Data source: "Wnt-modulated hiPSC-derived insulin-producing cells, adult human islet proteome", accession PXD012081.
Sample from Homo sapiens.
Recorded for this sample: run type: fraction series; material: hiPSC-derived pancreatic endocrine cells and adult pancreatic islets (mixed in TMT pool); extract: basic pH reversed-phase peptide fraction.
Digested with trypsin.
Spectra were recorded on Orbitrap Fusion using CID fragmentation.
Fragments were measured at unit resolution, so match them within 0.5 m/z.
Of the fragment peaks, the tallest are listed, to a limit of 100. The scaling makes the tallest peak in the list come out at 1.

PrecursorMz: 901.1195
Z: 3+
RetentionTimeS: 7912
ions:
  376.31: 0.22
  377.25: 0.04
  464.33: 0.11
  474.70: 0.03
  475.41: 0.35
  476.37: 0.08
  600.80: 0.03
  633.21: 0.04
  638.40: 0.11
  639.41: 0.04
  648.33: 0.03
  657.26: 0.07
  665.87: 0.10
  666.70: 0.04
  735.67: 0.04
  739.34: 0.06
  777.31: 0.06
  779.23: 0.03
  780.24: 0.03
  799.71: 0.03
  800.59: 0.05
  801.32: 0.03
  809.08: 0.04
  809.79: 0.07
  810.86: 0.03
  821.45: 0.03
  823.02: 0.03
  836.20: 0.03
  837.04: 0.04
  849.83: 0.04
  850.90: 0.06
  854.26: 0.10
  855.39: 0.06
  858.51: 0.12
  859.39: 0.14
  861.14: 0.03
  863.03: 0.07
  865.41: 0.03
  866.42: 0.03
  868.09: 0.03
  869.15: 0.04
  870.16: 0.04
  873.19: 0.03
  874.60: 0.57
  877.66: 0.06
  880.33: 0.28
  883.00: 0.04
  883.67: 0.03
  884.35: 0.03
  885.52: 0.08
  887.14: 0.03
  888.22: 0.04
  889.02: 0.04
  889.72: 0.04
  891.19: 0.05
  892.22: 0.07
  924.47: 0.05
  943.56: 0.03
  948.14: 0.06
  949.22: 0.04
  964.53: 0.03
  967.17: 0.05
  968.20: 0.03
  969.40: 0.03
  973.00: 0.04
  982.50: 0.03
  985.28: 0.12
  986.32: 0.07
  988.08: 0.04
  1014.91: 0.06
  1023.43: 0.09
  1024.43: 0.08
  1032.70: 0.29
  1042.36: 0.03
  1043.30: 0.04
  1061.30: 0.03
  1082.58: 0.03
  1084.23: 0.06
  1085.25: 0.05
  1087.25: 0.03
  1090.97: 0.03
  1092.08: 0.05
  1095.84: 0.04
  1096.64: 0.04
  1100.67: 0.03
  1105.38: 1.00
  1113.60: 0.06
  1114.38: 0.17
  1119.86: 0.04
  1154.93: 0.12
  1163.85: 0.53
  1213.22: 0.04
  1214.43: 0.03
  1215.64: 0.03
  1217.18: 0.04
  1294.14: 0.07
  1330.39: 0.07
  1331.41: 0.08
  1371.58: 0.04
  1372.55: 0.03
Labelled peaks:
376.31,y1
377.25,y1 M+1
464.33,b2
475.41,y2
476.37,y2 M+1
638.40,y3
639.41,y3 M+1
648.33,b4
665.87,b11++
777.31,b5
854.26,y5
855.39,y5 M+1
859.39,b15++
985.28,y6
986.32,y6 M+1
1023.43,b18-H2O++
1032.70,b18++
1105.38,b19-H2O++
1114.38,b19++
1154.93,y20++ or b20-H2O++
1163.85,b20++
Top hit: [TMT6plex]-YAPSENGPN[Deamidated]GISAEVMDTYVK[TMT6plex] (80%); else [TMT6plex]-YAPSEN[Deamidated]GPNGISAEVMDTYVK[TMT6plex] (10%)
Protein: Phosphatidylinositol 3-kinase catalytic subunit type 3 (PIK3C3, Q8NEB9) | Protein's organism: Homo sapiens | Neutral mass: 2700.337 Da